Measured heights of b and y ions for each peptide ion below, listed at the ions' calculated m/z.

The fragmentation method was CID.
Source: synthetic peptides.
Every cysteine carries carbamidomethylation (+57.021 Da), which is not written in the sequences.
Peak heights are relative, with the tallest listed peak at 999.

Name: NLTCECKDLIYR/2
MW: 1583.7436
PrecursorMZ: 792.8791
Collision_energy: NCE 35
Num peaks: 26
228.134 10 b2
329.182 50 b3
338.182 180 y2
404.240 10 y6++
451.266 120 y3
484.255 10 y7++
489.213 20 b4
511.208 10 b8++
548.776 20 y8++
564.350 500 y4
618.255 40 b5
624.292 10 b10++
628.792 260 y9++
679.377 999 y5
735.858 190 y11++
778.286 50 b6
807.472 130 y6
906.381 20 b7
967.503 380 y7
1021.408 270 b8
1096.546 220 y8
1134.492 80 b9
1247.576 110 b10
1256.576 340 y9
1357.624 250 y10
1410.639 60 b11

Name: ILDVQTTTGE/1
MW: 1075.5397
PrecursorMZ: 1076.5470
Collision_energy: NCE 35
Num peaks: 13
342.202 64 b3
407.177 16 y4
441.271 97 b4
508.225 161 y5
569.329 532 b5
636.284 564 y6
670.377 532 b6
735.352 628 y7
771.425 612 b7
850.379 129 y8
872.472 999 b8
929.494 725 b9
963.463 16 y9

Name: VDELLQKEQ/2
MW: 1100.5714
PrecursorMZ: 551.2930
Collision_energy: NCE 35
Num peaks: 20
215.103 120 b2
276.119 60 y2
323.182 20 y5++
344.145 230 b3
379.724 20 y6++
404.214 569 y3
413.737 50 b7++
444.245 150 y7++
457.229 460 b4
478.258 270 b8++
501.759 80 y8++
532.273 999 y4
570.313 400 b5
645.357 759 y5
698.372 300 b6
758.441 210 y6
826.467 190 b7
887.483 130 y7
955.509 799 b8
1002.510 30 y8

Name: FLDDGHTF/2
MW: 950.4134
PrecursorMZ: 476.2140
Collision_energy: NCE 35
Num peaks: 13
166.086 10 y1
261.160 330 b2
267.134 20 y2
376.187 70 b3
393.674 40 b7++
402.680 20 y7++
461.214 80 y4
491.214 20 b4
576.241 70 y5
685.294 30 b6
691.268 999 y6
786.342 30 b7
804.352 40 y7